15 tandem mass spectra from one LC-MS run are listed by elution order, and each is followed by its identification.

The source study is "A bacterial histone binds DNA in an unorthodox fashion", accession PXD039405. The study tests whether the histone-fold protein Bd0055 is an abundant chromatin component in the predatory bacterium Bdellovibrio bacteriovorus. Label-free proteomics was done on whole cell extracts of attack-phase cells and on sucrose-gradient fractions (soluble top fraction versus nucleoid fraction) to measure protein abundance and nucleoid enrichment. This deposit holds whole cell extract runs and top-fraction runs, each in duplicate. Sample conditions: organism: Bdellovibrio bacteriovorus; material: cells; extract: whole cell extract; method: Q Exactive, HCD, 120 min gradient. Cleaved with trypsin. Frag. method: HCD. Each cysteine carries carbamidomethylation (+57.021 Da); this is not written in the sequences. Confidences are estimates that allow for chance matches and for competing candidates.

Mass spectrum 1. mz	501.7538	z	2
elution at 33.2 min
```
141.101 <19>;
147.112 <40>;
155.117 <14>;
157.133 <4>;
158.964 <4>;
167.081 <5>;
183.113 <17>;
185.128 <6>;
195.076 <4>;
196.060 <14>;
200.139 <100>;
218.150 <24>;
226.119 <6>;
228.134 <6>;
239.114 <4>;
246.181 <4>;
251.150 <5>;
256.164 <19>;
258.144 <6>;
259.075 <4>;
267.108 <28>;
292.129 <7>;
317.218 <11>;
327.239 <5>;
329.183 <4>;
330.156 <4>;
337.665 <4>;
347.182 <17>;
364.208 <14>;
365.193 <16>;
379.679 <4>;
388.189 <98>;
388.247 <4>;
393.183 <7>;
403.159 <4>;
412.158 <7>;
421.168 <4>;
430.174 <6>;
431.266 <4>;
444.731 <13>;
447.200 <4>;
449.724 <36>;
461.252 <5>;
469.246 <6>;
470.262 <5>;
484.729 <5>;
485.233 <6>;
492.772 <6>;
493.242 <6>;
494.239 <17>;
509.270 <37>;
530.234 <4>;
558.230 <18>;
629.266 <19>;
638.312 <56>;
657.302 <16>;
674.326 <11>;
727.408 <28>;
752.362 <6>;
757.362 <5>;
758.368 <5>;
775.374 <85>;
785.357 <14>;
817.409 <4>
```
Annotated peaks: 147.11 [y_1] | 218.15 [y_2] | 509.27 [y_4] | 638.31 [y_5] | 775.37 [y_6] | 388.19 [y_6^2+] | 444.73 [y_7^2+] | 228.13 [b_2] | 365.19 [b_3] | 494.24 [b_4] | 657.30 [b_5] | 785.36 [b_6] | 393.18 [b_6^2+] | 329.18 [y_3-17] | 757.36 [y_6-18] | 379.68 [y_6-17^2+] | 347.18 [b_3-18] | 200.14 [a_2] | 493.24 [precursor-17^2+] | 239.11 [int HE-28] | 251.15 [int IH] | 267.11 [int HE] | 292.13 [int YQ] | 403.16 [int EYQ-18] | 412.16 [int HEY-18] | 421.17 [int EYQ] | 430.17 [int HEY] | 558.23 [int HEYQ]
Candidate: NIHEYQAK [85%] / NLHEYQAK [10%]
Mass alone cannot separate the I and L versions.

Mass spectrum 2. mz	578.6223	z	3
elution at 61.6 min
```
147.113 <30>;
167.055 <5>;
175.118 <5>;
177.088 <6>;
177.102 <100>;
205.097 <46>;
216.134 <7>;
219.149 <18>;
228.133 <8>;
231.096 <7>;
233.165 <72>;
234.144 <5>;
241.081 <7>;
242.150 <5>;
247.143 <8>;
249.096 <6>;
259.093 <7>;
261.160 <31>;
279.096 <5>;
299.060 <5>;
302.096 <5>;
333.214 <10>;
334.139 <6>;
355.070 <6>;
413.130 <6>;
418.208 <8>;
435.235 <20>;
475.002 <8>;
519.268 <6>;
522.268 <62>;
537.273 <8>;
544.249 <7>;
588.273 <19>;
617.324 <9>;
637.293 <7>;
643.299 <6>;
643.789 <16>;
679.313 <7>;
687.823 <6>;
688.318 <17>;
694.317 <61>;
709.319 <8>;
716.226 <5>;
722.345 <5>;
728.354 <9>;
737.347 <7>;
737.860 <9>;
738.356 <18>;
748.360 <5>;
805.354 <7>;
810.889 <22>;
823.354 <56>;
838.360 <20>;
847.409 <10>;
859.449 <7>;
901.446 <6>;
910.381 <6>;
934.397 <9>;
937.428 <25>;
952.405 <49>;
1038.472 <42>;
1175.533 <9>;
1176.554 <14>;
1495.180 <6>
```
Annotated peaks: 147.11 [y_1] | 333.21 [y_3] | 709.32 [y_6] | 838.36 [y_7] | 937.43 [y_8] | 1038.47 [y_9] | 1175.53 [y_10] | 588.27 [y_10^2+] | 687.82 [y_12^2+] | 737.35 [y_13^2+] | 810.89 [y_14^2+] | 261.16 [b_2] | 643.30 [y_11-18^2+] | 643.79 [y_11-17^2+] | 679.31 [y_12-17^2+] | 728.35 [y_13-18^2+] | 233.17 [a_2]
Candidate: IFVAQHTVETCDSVK [99%]

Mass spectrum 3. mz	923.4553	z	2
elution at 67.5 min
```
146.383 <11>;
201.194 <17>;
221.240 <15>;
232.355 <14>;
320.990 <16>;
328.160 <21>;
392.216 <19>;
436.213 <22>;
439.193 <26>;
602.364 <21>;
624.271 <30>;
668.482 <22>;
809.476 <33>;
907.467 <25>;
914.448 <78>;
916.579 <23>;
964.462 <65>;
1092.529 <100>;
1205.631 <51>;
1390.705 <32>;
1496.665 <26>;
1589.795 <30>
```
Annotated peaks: 436.21 [y_4] | 964.46 [y_10] | 1092.53 [y_11] | 1205.63 [y_12] | 1390.71 [y_14] | 1589.80 [y_16] | 328.16 [b_3] | 439.19 [b_4-17] | 624.27 [b_6-17] | 914.45 [precursor-18^2+]
Candidate: QQAQGQIQSAEAGLSSSR [90%]

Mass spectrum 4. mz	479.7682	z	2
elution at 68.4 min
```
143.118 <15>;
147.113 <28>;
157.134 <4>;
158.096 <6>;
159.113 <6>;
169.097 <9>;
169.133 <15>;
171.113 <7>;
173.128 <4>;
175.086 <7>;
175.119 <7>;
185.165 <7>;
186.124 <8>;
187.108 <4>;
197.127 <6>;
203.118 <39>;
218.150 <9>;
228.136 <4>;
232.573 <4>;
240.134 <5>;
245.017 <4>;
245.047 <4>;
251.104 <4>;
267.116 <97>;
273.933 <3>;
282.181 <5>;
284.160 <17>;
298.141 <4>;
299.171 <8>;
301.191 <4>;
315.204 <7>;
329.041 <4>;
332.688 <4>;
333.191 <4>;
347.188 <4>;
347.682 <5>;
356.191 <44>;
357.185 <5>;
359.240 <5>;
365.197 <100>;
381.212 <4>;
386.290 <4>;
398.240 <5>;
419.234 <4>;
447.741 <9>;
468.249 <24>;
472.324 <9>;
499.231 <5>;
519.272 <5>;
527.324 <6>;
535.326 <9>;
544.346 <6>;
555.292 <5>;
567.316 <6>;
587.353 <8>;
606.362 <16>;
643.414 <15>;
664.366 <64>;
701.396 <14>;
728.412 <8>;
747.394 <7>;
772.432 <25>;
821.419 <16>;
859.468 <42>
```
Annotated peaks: 175.12 [y_1] | 359.24 [y_3] | 472.32 [y_4] | 587.35 [y_5] | 701.40 [y_6] | 772.43 [y_7] | 859.47 [y_8] | 187.11 [b_2] | 169.10 [b_2-18] | 240.13 [b_3-18] | 159.11 [a_2]
Candidate: VSANDIIAR [99%]

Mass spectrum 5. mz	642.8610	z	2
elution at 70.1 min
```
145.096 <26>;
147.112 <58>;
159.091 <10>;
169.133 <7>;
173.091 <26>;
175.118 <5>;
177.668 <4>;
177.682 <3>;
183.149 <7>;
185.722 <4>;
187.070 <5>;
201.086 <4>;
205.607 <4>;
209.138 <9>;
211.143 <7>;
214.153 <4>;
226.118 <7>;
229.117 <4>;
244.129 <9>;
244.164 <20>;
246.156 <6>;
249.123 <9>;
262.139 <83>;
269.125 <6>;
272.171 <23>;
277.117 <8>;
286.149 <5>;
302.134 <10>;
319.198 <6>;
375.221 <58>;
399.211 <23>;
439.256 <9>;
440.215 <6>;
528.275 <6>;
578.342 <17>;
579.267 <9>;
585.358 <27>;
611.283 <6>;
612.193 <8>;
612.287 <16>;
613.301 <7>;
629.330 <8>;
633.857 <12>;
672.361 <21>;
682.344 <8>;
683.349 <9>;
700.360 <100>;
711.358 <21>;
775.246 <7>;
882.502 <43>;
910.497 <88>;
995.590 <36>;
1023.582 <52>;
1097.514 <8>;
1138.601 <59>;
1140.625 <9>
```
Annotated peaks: 147.11 [y_1] | 262.14 [y_2] | 375.22 [y_3] | 585.36 [y_5] | 578.34 [y_10^2+] | 286.15 [b_2] | 528.28 [b_4] | 629.33 [b_5] | 700.36 [b_6] | 399.21 [b_7^2+] | 910.50 [b_8] | 1023.58 [b_9] | 1138.60 [b_10] | 244.13 [y_2-18] | 269.13 [b_2-17] | 682.34 [b_6-18] | 672.36 [a_6] | 882.50 [a_8] | 995.59 [a_9] | 633.86 [precursor-18^2+] | 145.10 [int TA-28] | 173.09 [int TA] | 183.15 [int PI-28] | 211.14 [int PI] | 229.12 [int LD] | 439.26 [int PILD]
Candidate: ERELTAPILDK [99%]

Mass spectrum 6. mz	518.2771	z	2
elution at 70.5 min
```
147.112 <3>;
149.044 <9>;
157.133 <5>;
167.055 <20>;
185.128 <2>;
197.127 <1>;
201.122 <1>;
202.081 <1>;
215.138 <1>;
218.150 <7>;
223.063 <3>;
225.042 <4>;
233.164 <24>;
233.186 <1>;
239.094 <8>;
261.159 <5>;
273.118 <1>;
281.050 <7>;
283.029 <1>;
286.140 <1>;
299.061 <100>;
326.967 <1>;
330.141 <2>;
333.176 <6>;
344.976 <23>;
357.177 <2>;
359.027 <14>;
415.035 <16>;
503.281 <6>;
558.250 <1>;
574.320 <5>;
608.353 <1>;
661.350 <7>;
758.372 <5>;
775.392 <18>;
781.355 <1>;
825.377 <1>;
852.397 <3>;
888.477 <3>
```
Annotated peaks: 147.11 [y_1] | 218.15 [y_2] | 333.18 [y_3] | 503.28 [y_5] | 574.32 [y_6] | 661.35 [y_7] | 775.39 [y_8] | 888.48 [y_9] | 261.16 [b_2] | 201.12 [y_2-17] | 758.37 [y_8-17] | 233.16 [a_2] | 273.12 [int NSA] | 286.14 [int GLD] | 330.14 [int NSAG] | 357.18 [int AGLD]
Candidate: FLNSAGLDAK [99%]

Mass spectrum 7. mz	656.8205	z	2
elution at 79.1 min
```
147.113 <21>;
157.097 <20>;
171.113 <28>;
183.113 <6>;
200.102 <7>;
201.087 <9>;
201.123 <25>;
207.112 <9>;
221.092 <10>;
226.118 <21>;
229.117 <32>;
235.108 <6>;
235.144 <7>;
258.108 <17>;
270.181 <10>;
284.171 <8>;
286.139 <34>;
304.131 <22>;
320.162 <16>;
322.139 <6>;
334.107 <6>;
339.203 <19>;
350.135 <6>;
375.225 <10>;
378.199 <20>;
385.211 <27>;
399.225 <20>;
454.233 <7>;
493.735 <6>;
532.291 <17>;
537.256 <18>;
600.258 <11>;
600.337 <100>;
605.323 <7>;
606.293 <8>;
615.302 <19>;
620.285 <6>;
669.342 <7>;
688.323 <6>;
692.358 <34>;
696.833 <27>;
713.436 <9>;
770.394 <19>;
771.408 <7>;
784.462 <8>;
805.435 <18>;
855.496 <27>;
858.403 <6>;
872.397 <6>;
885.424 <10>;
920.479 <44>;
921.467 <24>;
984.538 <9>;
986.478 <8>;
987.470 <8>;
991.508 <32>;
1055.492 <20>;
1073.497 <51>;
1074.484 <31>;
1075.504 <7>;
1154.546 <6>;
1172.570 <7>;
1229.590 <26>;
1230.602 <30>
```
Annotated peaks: 147.11 [y_1] | 378.20 [y_4] | 605.32 [y_6] | 692.36 [y_7] | 805.44 [y_8] | 920.48 [y_9] | 991.51 [y_10] | 1154.55 [y_11] | 322.14 [b_3] | 304.13 [b_3-18]
Candidate: GTYADLSNISSGK [99%]

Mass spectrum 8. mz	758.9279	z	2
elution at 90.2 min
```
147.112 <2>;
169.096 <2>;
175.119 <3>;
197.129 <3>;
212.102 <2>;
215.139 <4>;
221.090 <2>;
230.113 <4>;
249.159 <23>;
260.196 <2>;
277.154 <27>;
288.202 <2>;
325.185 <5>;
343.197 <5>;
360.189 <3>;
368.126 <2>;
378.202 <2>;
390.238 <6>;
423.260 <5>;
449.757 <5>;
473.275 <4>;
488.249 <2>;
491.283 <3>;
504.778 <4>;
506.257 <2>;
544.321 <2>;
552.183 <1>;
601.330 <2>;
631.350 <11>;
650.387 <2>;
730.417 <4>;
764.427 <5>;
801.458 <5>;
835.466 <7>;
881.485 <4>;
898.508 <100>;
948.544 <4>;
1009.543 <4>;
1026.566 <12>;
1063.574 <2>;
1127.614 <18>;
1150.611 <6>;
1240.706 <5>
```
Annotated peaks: 175.12 [y_1] | 288.20 [y_2] | 544.32 [y_4] | 631.35 [y_5] | 730.42 [y_6] | 801.46 [y_7] | 898.51 [y_8] | 449.76 [y_8^2+] | 1026.57 [y_9] | 1127.61 [y_10] | 1240.71 [y_11] | 277.15 [b_2] | 390.24 [b_3] | 491.28 [b_4] | 881.49 [y_8-17] | 1009.54 [y_9-17] | 504.78 [y_9-18^2+] | 473.28 [b_4-18] | 601.33 [b_5-18] | 249.16 [a_2] | 169.10 [int PA] | 197.13 [int LT-18] | 212.10 [int TQ-18] | 215.14 [int LT] | 230.11 [int TQ] | 325.19 [int LTQ-18] | 343.20 [int LTQ] | 360.19 [int YLT-18] | 378.20 [int YLT] | 506.26 [int YLTQ]
Candidate: LYLTQPAVSQQIR [99%]
Further peaks fit a co-eluting peptide: YGM[+15.9949]SDLANGAVYIK (2+), giving 147.11 [y_1] | 221.09 [b_2] | 260.20 [y_2] | 368.13 [b_3] | 423.26 [y_3] | 650.39 [y_6] | 764.43 [y_7] | 835.47 [y_8] | 948.54 [y_9] | 1063.57 [y_10] | 1150.61 [y_11]

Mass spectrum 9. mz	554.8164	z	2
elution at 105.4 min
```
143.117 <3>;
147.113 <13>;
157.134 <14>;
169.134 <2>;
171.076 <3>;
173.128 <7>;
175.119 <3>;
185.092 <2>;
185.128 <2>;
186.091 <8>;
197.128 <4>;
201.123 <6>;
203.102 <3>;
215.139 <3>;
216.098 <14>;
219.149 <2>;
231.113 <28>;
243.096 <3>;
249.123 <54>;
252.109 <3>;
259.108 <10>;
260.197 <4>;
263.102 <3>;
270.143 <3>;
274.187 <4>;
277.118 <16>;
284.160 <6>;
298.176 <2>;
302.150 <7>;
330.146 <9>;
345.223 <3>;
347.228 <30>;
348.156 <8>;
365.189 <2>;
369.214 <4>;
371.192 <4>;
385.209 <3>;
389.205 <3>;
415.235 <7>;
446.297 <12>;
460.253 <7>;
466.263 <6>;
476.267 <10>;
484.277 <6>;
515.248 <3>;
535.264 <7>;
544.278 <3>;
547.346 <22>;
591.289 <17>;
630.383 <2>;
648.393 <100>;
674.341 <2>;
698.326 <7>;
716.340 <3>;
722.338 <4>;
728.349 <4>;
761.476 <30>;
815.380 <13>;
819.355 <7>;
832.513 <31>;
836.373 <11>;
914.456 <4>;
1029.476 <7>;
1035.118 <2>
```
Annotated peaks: 147.11 [y_1] | 260.20 [y_2] | 347.23 [y_3] | 446.30 [y_4] | 547.35 [y_5] | 648.39 [y_6] | 761.48 [y_7] | 832.51 [y_8] | 277.12 [b_2] | 348.16 [b_3] | 630.38 [y_6-18] | 259.11 [b_2-18] | 330.15 [b_3-18] | 544.28 [b_5-18] | 249.12 [a_2] | 157.13 [int AI-28] | 173.13 [int TV-28] | 185.09 [int TT-18] | 185.13 [int AI] | 197.13 [int IT-18] | 201.12 [int TV] | 203.10 [int TT] | 215.14 [int IT] | 389.21 [int TTVS]
Candidate: EFAITTVSLK [99%]
Further peaks fit a co-eluting peptide: TNVGLFDVSHMGEVR (3+), giving 175.12 [y_1] | 216.10 [b_2] | 274.19 [y_2] | 460.25 [y_4] | 591.29 [y_5] | 728.35 [y_6] | 815.38 [y_7] | 914.46 [y_8] | 1029.48 [y_9]

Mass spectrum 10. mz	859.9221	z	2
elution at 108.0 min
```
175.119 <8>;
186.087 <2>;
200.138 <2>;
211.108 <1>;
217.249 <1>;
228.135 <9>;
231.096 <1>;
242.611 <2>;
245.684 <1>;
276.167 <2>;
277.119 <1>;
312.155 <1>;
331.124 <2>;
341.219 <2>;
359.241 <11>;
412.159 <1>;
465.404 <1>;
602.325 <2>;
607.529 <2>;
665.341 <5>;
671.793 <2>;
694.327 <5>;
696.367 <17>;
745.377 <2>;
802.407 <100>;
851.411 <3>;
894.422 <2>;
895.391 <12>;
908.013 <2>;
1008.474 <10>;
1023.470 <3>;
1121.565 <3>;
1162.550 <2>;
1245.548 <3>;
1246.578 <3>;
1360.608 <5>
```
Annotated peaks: 175.12 [y_1] | 359.24 [y_3] | 602.33 [y_5] | 894.42 [y_7] | 1023.47 [y_8] | 802.41 [y_13^2+] | 696.37 [b_6] | 1360.61 [b_11] | 1162.55 [y_9-17] | 671.79 [b_11-18^2+] | 851.41 [precursor-17^2+] | 312.16 [int PDV]
Candidate: DPDVIREYEQDALR [90%]

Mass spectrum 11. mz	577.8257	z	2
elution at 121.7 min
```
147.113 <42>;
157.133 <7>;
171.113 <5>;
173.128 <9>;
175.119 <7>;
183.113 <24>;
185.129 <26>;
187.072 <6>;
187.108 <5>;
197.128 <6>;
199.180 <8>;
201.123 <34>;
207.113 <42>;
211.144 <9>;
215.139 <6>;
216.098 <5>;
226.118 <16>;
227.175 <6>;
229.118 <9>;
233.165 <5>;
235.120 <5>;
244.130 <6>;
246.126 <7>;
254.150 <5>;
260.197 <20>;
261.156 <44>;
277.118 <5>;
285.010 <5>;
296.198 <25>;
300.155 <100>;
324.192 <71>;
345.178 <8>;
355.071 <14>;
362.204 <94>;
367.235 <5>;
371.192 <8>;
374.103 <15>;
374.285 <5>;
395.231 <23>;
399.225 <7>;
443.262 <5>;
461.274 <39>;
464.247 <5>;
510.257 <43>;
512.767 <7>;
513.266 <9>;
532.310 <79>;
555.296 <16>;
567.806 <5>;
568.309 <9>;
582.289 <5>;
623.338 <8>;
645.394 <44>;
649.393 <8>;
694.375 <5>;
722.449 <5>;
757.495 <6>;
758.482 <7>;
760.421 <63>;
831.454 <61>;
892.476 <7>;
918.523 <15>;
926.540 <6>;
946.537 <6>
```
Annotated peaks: 147.11 [y_1] | 261.16 [y_2] | 362.20 [y_3] | 461.27 [y_4] | 532.31 [y_5] | 645.39 [y_6] | 760.42 [y_7] | 831.45 [y_8] | 324.19 [b_3] | 395.23 [b_4] | 510.26 [b_5] | 623.34 [b_6] | 694.38 [b_7] | 244.13 [y_2-17] | 345.18 [y_3-17] | 443.26 [y_4-18] | 926.54 [y_9-18] | 183.11 [a_2] | 296.20 [a_3] | 367.24 [a_4] | 157.13 [int IA-28] | 171.11 [int AV] | 173.13 [int VT-28] | 185.13 [int IA] | 187.07 [int AD] | 201.12 [int VT] | 216.10 [int TN] | 229.12 [int DI] | 300.16 [int IAD] | 371.19 [int ADIA] | 399.23 [int VIAD]
Candidate: [-17.0265]-QVIADIAVTNK [99%]

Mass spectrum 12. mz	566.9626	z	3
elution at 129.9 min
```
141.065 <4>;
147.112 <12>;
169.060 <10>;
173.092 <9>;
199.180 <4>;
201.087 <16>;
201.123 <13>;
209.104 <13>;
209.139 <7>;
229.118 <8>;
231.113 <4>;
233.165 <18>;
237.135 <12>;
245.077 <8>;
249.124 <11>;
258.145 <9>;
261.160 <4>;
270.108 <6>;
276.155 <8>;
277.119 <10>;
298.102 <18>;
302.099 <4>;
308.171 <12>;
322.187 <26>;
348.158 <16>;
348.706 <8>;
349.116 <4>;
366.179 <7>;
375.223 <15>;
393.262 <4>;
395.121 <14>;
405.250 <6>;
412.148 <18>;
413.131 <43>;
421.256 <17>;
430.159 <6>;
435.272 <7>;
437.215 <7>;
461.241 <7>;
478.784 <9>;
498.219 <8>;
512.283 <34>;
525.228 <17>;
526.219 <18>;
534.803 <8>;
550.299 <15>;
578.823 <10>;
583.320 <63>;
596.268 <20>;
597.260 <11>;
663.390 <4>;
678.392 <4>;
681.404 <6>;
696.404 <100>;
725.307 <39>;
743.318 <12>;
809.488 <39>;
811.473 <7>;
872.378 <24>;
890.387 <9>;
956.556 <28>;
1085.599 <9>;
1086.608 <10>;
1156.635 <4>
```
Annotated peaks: 147.11 [y_1] | 276.16 [y_2] | 375.22 [y_3] | 512.28 [y_4] | 583.32 [y_5] | 696.40 [y_6] | 348.71 [y_6^2+] | 809.49 [y_7] | 405.25 [y_7^2+] | 956.56 [y_8] | 478.78 [y_8^2+] | 1085.60 [y_9] | 1156.64 [y_10] | 578.82 [y_10^2+] | 430.16 [b_4] | 743.32 [b_7] | 890.39 [b_8] | 258.15 [y_2-18] | 678.39 [y_6-18] | 169.06 [b_2-17] | 298.10 [b_3-17] | 412.15 [b_4-18] | 413.13 [b_4-17] | 525.23 [b_5-18] | 526.22 [b_5-17] | 596.27 [b_6-18] | 725.31 [b_7-18] | 872.38 [b_8-18] | 173.09 [int AE-28] | 201.09 [int AE] | 201.12 [int DL-28] | 209.10 [int AH] | 209.14 [int HV-28] | 229.12 [int DL] | 233.17 [int FI-28] | 237.14 [int HV] | 245.08 [int ED] | 249.12 [int EF-28] | 261.16 [int FI] | 277.12 [int EF] | 302.10 [int GED] | 308.17 [int AHV] | 322.19 [int LAH] | 348.16 [int AEF] | 366.18 [int HVE] | 421.26 [int LAHV] | 435.27 [int ILAH] | 437.22 [int AHVE] | 461.24 [int LAEF] | 1086.61 [y_9 isotope]
Candidate: QGEDLAEFILAHVEK [99%]

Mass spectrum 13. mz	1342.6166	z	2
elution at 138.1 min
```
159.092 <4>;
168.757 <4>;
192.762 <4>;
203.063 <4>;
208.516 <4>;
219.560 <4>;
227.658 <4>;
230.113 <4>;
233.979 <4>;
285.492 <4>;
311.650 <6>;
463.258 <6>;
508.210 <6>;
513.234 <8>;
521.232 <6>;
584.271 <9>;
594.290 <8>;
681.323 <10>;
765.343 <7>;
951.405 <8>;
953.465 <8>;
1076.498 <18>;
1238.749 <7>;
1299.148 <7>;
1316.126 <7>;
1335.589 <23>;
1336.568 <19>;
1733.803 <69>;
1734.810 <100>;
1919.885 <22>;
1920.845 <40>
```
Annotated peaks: 594.29 [y_5] | 681.32 [y_6] | 1076.50 [y_9] | 1335.59 [y_12] | 1733.80 [y_16] | 1919.89 [y_17] | 765.34 [b_8] | 513.23 [b_6-18] | 584.27 [b_7-18] | 230.11 [int SAA] | 159.09 [imm(W)] | 1734.81 [y_16 isotope]
Candidate: GSLDSAAYWPTSLGSDFFTSMNTTK [90%]

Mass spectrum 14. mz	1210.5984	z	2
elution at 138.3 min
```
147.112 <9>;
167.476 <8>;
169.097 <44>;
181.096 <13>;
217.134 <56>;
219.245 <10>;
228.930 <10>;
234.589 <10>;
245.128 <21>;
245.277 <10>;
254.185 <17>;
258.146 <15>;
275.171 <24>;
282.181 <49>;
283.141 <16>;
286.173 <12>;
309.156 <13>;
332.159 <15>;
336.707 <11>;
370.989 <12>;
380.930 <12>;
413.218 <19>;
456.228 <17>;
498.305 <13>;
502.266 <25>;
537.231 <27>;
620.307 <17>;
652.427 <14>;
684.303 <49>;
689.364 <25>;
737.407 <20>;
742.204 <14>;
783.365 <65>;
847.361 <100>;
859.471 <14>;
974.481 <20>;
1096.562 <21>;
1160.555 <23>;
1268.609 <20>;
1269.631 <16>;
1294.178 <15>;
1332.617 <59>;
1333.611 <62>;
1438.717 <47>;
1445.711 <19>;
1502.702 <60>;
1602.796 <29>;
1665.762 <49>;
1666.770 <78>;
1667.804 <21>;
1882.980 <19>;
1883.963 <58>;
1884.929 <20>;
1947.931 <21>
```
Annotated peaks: 147.11 [y_1] | 275.17 [y_2] | 537.23 [y_4] | 684.30 [y_5] | 847.36 [y_6] | 1160.56 [y_9] | 1332.62 [y_11] | 1445.71 [y_12] | 1502.70 [y_13] | 1665.76 [y_14] | 1883.96 [b_18] | 258.15 [y_2-17] | 783.37 [y_6-64] | 1096.56 [y_9-64] | 1268.61 [y_11-64] | 1438.72 [y_13-64] | 309.16 [b_4-18] | 456.23 [b_5-18] | 737.41 [b_8-18] | 282.18 [int PAI] | 413.22 [int PFPA] | 502.27 [int PAIYG] | 689.36 [int PFPAIY] | 1333.61 [y_11 isotope] | 1666.77 [y_14 isotope]
Candidate: GATPFPAIYGIGDSLIYFM[+15.9949]DQK [90%]

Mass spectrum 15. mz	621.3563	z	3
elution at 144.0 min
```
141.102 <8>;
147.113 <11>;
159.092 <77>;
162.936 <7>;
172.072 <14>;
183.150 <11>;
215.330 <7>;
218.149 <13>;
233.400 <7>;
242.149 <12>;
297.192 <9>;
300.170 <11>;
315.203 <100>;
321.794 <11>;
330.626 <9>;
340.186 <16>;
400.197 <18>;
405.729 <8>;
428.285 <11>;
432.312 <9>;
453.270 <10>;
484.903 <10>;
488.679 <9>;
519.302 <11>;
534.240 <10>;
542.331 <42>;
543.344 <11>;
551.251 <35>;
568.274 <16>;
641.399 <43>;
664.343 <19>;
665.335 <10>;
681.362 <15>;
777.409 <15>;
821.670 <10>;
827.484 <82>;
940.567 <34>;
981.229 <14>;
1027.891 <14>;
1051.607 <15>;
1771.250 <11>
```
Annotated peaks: 147.11 [y_1] | 218.15 [y_2] | 315.20 [y_3] | 428.29 [y_4] | 542.33 [y_5] | 641.40 [y_6] | 827.48 [y_7] | 940.57 [y_8] | 172.07 [b_2] | 568.27 [b_6] | 681.36 [b_7] | 297.19 [y_3-18] | 405.73 [y_7-17^2+] | 1051.61 [y_9-17] | 551.25 [b_6-17] | 664.34 [b_7-17] | 777.41 [b_8-17] | 242.15 [int LQ] | 300.17 [int LW] | 340.19 [int PLE] | 400.20 [int WVN] | 453.27 [int PLEI] | 159.09 [imm(W)]
Candidate: NGGPLEILQLWVNLPAK [99%]